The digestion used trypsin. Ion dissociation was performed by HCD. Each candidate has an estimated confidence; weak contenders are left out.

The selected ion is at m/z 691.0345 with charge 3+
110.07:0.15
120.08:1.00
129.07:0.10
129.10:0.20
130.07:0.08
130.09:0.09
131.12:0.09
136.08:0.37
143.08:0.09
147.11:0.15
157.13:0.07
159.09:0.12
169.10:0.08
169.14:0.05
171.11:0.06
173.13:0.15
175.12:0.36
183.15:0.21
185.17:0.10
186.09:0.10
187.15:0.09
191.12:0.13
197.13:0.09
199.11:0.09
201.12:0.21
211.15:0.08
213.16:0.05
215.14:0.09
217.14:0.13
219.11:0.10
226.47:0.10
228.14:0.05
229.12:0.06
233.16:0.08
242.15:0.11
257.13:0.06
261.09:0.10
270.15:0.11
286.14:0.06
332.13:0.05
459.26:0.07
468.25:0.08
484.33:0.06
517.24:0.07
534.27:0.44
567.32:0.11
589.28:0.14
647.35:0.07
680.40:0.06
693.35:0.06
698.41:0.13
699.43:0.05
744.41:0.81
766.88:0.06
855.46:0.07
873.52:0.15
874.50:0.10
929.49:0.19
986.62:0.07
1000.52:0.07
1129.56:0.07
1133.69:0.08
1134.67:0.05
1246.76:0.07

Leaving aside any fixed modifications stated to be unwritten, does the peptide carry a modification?
Modifications to report: none.

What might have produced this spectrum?
ISLGDIVLMEAGQPLPFDR
Match probability: 99%

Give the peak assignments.
120.08 = F immonium | 744.41 = y6 | 534.27 = y4 | 175.12 = y1 | 183.15 = PL-CO internal | 201.12 = b2 | 929.49 = y8 | 173.13 = a2 | 698.41 = b7 | 186.09 = GQ internal | 185.17 = IV-CO internal | 261.09 = ME internal | 129.07 = AG internal | 219.11 = y3 2+ | 211.15 = PL internal | 468.25 = b5-H2O | 647.35 = y5 | 1129.56 = y10 | 517.24 = y4-NH3 | 1000.52 = y9 | 257.13 = AGQ internal | 286.14 = LGD internal | 171.11 = LG internal | 680.40 = b7-H2O | 229.12 = DI internal | 213.16 = IV internal | 332.13 = MEA internal

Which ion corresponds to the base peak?
Ion: F immonium. m/z: 120.08. Corresponds to the immonium ion of phenylalanine.